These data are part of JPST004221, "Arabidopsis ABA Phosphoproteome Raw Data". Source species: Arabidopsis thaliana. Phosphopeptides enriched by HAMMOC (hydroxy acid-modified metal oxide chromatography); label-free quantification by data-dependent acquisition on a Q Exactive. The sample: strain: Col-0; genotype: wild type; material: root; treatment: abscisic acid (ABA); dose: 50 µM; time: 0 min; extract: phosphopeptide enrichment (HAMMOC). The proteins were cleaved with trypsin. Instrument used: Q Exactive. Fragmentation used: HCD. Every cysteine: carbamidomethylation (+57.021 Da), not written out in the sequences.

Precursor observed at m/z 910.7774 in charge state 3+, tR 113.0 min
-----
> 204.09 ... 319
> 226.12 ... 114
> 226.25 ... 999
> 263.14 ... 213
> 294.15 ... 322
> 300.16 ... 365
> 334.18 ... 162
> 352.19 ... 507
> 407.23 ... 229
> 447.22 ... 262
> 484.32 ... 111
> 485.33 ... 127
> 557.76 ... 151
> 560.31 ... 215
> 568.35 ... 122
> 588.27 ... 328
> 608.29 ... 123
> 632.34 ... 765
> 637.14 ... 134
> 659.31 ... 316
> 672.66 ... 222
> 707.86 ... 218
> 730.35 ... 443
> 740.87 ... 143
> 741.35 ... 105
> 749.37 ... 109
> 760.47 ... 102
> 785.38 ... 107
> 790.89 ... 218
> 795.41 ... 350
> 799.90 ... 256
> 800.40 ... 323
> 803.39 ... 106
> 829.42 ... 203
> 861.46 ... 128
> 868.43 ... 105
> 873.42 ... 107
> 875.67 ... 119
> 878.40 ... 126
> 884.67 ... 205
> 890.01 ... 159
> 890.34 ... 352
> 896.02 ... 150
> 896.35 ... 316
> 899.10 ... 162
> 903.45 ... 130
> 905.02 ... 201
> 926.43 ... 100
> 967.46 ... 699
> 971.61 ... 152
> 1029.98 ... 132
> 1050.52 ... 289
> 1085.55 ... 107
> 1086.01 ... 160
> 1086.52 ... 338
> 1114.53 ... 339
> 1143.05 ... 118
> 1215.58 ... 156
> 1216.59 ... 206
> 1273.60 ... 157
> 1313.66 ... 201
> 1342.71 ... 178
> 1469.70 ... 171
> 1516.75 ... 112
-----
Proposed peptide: ALDFILGW[+31.9898]HLDTTTFGDYPQIM[+15.9949]K [85%]
Mods: dioxidation on W8 and oxidation on M22 | Matched intensity: 45% | Bonds covered: 14 of 22 | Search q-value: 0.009 | Precursor neutral mass: 2729.310 Da
Matched peaks:
294.15  y2 +M[+15.9949]K
407.23  y3 +I
632.34  y5 +PQ
795.41  y6 +Y
967.46  y8 +GD
1114.53  y9 +F
557.76  y9++
1215.58  y10 +T
608.29  y10++
1086.01  y18++
1273.60  y21++ +DFI
300.16  b3 +ALD
447.22  b4 +F
560.31  b5 +I
1085.55  b9
1313.66  b11 +LD
707.86  b12++ +T
568.35  y5-CH4SO
903.45  y8-CH4SO
1050.52  y9-CH4SO
749.37  b13-H2O++
799.90  b14-H2O++
800.40  b14-H2O++ isotope
1086.52  y18++ isotope
1216.59  y10 isotope